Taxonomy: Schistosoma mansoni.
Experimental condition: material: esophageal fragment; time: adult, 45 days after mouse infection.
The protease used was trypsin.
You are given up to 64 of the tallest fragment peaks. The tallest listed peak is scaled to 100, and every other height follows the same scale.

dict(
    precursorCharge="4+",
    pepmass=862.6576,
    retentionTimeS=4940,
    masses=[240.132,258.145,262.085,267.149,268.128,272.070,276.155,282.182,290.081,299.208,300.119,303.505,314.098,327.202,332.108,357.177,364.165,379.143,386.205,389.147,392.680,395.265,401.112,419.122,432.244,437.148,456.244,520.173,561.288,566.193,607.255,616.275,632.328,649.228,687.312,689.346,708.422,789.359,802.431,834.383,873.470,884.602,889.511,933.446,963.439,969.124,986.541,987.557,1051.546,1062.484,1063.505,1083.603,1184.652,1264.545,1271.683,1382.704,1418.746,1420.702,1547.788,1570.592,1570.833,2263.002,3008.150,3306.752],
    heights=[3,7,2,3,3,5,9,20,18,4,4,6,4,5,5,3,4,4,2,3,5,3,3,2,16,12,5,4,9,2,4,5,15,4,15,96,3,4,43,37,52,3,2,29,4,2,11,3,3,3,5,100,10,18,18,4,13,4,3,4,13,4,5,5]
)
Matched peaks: 276.155 -> y2; 432.244 -> y4; 561.288 -> y5; 632.328 -> y6; 689.346 -> y7; 802.431 -> y8; 873.470 -> y9; 986.541 -> y10; 1083.603 -> y11; 1184.652 -> y12; 1271.683 -> y13; 1418.746 -> y14; 327.202 -> b4; 456.244 -> b5; 616.275 -> b6; 687.312 -> b7; 834.383 -> b8; 933.446 -> b9; 1062.484 -> b10; 1264.545 -> b12; 258.145 -> y2-H2O; 299.208 -> a4; 262.085 -> internal-EC(+57.02)-CO; 272.070 -> internal-EC(+57.02)-H2O; 282.182 -> internal-PLA; 290.081 -> internal-EC(+57.02); 314.098 -> internal-ESD-H2O; 332.108 -> internal-ESD; 357.177 -> internal-AEGV; 379.143 -> internal-C(+57.02)AF; 389.147 -> internal-VEC(+57.02); 395.265 -> internal-PLAL; 401.112 -> internal-EC(+57.02)E-H2O; 419.122 -> internal-EC(+57.02)E; 437.148 -> internal-C(+57.02)EF; 520.173 -> internal-TEC(+57.02)E; 566.193 -> internal-EC(+57.02)EF
Top candidate: AGVVEC(+57.02)AFVESDVTEC(+57.02)EFFSTPLALGAEGVEK
Reliability: 99%
Calculated monoisotopic mass: 3446.5898 Da
Precursor error: +3.3 ppm
Protein: Malate dehydrogenase (G4VBJ0)
Order taken from the database: A1-V4, S11-D12, V13-F18, G29-V30, E31-K32